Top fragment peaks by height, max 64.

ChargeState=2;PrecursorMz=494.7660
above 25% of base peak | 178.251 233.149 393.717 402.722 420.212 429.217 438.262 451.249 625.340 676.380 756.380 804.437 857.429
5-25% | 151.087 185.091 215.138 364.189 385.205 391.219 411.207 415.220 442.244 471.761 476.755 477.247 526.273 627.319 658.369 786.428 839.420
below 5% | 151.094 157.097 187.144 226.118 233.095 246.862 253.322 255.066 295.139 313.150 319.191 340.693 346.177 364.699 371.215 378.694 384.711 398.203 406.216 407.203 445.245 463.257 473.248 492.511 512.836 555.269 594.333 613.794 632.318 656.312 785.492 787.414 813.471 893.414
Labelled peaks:
- 233.149: y2
- 364.189: y3
- 463.257: y4
- 676.380: y6
- 804.437: y7
- 402.722: y7^2+
- 451.249: y8^2+
- 185.091: b2
- 313.150: b3
- 526.273: b5
- 625.340: b6
- 756.380: b7
- 378.694: b7^2+
- 857.429: b8
- 429.217: b8^2+
- 215.138: y2-18
- 346.177: y3-18
- 445.245: y4-18
- 658.369: y6-18
- 786.428: y7-18
- 787.414: y7-17
- 393.717: y7-18^2+
- 442.244: y8-18^2+
- 295.139: b3-18
- 839.420: b8-18
- 420.212: b8-18^2+
- 157.097: a2
- 226.118: int PQ
- 233.095: int MT
What it could be: {"SPQGRVMTI": "99%"}
Monoisotopic mass: 987.5172 Da
Precursor error: +0.3 ppm
Bond coverage: 7 of 8
Protein match: Poly(rC)-binding protein 1 (PCBP1, Q15365)
Organism: Homo sapiens
Stretches of unproven order: G4-R5

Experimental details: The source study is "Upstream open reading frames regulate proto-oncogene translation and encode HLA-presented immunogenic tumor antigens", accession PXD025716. Sample from Homo sapiens. Immunopeptidome study searching for HLA class I ligands derived from upstream open reading frames (uORFs) in malignant and benign tissues to find tumor-associated antigens. This deposit holds only benign CD34-enriched hematopoietic progenitor cells from five donors, each measured in 3 to 5 technical replicate injections. Experimental condition: material: CD34-enriched hematopoietic progenitor cells from mobilized blood; clinical group: benign (no hematological malignancy); extract: HLA class I peptides (W6/32 immunoaffinity); method: nano-LC-MS/MS, Orbitrap Fusion Lumos, CID, positive. Protease digestion: not performed. Fragmentation technique: CID.